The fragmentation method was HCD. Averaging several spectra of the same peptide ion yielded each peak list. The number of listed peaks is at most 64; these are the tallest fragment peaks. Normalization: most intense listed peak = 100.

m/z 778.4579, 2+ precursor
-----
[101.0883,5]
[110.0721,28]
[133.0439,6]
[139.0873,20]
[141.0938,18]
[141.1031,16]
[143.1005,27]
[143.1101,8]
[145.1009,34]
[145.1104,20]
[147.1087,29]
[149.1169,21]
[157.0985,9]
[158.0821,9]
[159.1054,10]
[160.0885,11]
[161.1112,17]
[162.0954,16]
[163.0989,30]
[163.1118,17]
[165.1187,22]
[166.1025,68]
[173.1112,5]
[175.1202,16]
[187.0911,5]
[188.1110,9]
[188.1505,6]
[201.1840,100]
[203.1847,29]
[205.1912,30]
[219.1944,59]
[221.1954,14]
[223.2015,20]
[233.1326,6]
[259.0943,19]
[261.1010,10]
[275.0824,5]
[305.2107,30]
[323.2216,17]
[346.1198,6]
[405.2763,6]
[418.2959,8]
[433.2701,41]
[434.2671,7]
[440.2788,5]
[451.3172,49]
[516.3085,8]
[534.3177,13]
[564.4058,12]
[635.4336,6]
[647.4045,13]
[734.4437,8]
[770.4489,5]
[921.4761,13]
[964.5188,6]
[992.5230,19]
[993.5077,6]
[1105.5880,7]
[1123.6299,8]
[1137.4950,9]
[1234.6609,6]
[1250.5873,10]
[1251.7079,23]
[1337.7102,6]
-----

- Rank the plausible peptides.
  [+304.2054]-QTLC[+57.0215]NALK[+304.2054] - confident

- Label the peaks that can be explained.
  451.3172: y1
564.4058: y2
635.4336: y3
1123.6299: y7
433.2701: b1
534.3177: b2
647.4045: b3
921.4761: b5
992.5230: b6
1105.5880: b7
516.3085: b2-H2O
405.2763: a1
964.5188: a6
133.0439: C(cam) immonium
305.2107: whole tag
434.2671: b1 M+1

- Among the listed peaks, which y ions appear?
  y1, y2, y3 and y7.

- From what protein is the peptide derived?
  Protein YdhQ (ydhQ, P77552), residues 396 to 403.

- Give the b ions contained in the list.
  b1, b2, b3, b5, b6 and b7.